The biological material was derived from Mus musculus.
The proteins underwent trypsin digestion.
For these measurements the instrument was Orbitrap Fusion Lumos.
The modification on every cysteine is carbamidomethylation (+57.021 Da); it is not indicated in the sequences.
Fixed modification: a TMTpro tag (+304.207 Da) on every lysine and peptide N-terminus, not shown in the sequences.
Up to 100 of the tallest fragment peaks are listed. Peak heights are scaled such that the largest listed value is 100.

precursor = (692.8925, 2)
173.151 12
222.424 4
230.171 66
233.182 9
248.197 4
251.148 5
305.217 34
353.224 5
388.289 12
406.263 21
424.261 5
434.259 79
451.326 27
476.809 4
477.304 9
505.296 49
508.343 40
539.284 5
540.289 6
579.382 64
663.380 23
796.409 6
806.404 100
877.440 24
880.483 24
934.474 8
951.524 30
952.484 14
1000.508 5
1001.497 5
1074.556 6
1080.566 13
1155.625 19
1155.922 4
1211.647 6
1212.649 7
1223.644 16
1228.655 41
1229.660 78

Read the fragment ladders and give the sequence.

The 2+ precursor at m/z 692.8925 corresponds to a neutral mass of 1383.770 Da.

Series: y; read from: C-terminus; start: water plus a proton (19.018):
y1 451.326: +432.308 = K(+304.21)
y2 508.343: +57.017 = G
y3 579.382: +71.039 = A
y5 880.483: +301.101 = a gap that fits D + W (order open)
y6 951.524: +71.041 = A
The whole peptide (MH+) lies 433.25 above the last y ion, matching E with the terminal +304.21

b series, read from the N-terminus, beginning at a proton (1.007):
b1 434.259: +433.252 = E with the terminal +304.21
b2 505.296: +71.037 = A
b4 806.404: +301.108 = a gap that fits D + W (order open)
b5 877.440: +71.036 = A
b6 934.474: +57.034 = G
The gap from the last b ion to the whole peptide (MH+, less water) is 432.29, which corresponds to K(+304.21)

Combined: EA<gap 301.108>AGK. These steps give only the mass of each gap.

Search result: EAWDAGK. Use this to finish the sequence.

301.108 = WD (calculated 301.106)
Calculated mass 1383.764 Da; observed 1383.770 Da.

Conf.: strong, 95%
Assigned peaks:
* 305.217 = tag ion
* 406.263 = a1
* 434.259 = b1
* 451.326 = y1
* 477.304 = a2
* 505.296 = b2
* 508.343 = y2
* 579.382 = y3
* 663.380 = a3
* 806.404 = b4
* 877.440 = b5
* 880.483 = y5
* 934.474 = b6
* 951.524 = y6